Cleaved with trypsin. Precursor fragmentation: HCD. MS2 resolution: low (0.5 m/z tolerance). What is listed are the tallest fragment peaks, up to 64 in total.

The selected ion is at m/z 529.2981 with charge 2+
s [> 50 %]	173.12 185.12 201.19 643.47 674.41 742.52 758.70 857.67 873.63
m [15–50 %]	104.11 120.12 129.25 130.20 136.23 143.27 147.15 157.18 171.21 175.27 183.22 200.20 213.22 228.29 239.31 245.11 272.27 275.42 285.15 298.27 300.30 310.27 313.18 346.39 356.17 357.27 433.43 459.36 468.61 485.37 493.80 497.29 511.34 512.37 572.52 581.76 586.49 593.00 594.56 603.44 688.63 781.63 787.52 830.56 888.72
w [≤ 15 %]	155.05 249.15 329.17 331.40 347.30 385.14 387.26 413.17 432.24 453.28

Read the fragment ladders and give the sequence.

A neutral mass of 1056.582 Da follows from the precursor at m/z 529.2981 with charge 2+.

y series, C-terminal residue first, counted from water plus a proton (19.018):
y1 147.15: +128.13 = K/Q
y2 275.42: +128.27 = K/Q
y3 346.39: +70.97 = A
y4 459.36: +112.97 = L/I
y5 572.52: +113.16 = L/I
y6 643.47: +70.95 = A
y7 758.70: +115.23 = D
y8 857.67: +98.97 = V
Remaining mass between the last y ion and MH+: 199.92 = tentatively A + E, or L/I + S, or T + V, order unknown

Reading from the N-terminal end, the b series starts at a proton (1.007):
b2 201.19: +200.18 = tentatively A + E, or L/I + S, or T + V, order unknown
b3 300.30: +99.11 = V

Combined: <200.18>VDALLA(K/Q)(K/Q). These steps give only the mass of each gap. Each L may be isoleucine.

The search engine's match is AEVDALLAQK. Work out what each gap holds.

200.18 = AE (calculated 200.080)
The whole peptide comes to 1056.582 Da, against 1056.582 measured.

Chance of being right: 0.99
Explained peaks:
129.25	y1-H2O
130.20	y1-NH3
147.15	y1
173.12	a2
183.22	b2-H2O
201.19	b2
272.27	a3
275.42	y2
300.30	b3
346.39	y3
387.26	a4
459.36	y4
572.52	y5
643.47	y6
758.70	y7
857.67	y8